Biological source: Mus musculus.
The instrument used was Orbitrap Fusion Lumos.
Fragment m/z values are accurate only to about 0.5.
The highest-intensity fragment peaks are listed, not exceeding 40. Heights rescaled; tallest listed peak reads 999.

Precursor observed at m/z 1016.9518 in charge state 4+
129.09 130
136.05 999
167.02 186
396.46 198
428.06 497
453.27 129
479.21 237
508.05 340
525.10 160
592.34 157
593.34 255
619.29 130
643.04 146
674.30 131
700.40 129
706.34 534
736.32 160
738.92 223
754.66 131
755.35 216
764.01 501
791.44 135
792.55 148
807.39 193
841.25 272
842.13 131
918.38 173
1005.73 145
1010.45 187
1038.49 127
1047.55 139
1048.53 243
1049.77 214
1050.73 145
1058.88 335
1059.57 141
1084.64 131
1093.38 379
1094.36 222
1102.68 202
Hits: unassigned
Observed mass: 4063.778 Da